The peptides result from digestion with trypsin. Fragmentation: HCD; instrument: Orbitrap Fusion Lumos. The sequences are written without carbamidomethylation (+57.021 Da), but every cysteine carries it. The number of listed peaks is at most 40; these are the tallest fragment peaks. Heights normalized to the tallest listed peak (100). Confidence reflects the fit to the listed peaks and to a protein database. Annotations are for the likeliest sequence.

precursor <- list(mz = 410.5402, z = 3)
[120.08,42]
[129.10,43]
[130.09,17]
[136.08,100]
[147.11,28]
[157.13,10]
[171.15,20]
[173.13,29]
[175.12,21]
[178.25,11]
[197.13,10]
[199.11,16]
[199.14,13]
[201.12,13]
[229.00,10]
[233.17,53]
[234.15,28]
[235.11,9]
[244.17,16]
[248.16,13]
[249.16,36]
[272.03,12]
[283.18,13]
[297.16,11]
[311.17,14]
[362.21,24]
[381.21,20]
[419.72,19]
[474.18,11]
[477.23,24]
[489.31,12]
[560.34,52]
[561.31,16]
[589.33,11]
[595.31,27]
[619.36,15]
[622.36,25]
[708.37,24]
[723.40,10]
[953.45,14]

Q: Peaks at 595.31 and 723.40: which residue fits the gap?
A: The spacing comes out at 128.09. That corresponds to lysine (K), residue mass 128.09.

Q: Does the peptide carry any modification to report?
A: No modifications to list.

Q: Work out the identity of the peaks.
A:
136.08	immonium Y
129.10	y1-H2O
120.08	immonium F
249.16	a2
234.15	y2
147.11	y1
595.31	y5
477.23	y8(2+)
362.21	y6(2+)
381.21	y3
419.72	y7(2+)
130.09	y1-NH3
953.45	y8
474.18	int. DDKD
723.40	y6
235.11	int. FS

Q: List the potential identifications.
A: {"YIDDKDVFSK": "99%"}

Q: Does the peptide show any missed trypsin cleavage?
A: 1: after K5.

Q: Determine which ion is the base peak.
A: m/z 136.08 represents immonium Y, namely the immonium ion of tyrosine.

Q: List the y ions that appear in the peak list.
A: y1, y2, y3, y5, y6, y7 and y8.

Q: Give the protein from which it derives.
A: Cullin-1 (cul-1, Q17389), residues 459 to 468.